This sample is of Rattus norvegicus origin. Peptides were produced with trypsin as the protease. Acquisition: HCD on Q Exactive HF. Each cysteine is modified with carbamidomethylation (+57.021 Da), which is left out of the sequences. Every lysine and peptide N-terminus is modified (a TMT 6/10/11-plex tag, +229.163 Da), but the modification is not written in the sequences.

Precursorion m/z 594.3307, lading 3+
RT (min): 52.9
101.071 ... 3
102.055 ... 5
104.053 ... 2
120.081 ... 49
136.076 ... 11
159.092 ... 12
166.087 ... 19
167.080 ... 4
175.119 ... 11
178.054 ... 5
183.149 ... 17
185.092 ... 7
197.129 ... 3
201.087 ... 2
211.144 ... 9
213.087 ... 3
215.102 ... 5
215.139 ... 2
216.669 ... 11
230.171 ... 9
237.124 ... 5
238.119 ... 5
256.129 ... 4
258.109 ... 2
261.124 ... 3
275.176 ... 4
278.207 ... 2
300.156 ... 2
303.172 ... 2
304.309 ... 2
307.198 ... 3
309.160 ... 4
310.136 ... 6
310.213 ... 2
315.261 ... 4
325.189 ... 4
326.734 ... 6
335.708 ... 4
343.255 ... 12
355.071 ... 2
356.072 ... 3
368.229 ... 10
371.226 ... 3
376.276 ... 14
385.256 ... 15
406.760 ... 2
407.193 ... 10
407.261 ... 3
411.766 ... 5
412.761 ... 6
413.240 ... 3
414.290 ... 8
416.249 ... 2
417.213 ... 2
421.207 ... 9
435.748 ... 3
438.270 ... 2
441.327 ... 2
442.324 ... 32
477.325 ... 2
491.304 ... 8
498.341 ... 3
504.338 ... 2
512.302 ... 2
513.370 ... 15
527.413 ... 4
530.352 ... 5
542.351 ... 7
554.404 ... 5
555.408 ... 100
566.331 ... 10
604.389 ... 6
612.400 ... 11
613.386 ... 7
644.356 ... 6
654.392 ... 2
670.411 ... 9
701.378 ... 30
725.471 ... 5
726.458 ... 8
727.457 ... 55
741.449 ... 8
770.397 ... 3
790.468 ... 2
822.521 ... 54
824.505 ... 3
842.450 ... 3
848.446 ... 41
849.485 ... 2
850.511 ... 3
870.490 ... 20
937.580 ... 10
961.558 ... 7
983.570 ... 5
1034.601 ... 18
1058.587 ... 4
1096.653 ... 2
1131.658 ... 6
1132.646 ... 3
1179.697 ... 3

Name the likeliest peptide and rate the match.
LAQAGAEILTYPSAF
Estimated confidence: 99%

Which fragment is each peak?
166.09 = y1, 237.12 = y2, 421.21 = y4, 343.26 = b1, 414.29 = b2, 542.35 = b3, 613.39 = b4, 670.41 = b5, 741.45 = b6, 870.49 = b7, 983.57 = b8, 1096.65 = b9, 1179.70 = b10-18, 315.26 = a1, 101.07 = imm Q, 102.06 = imm E, 120.08 = imm F, 136.08 = imm Y, 230.17 = tag ion

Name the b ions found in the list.
b1, b2, b3, b4, b5, b6, b7, b8 and b9.

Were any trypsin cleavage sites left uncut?
No site was missed.

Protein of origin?
Deaminated glutathione amidase (Nit1, Q7TQ94), residues 216 to 230.

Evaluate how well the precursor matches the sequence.
The error is +5.2 ppm relative to the theoretical m/z of 594.3276.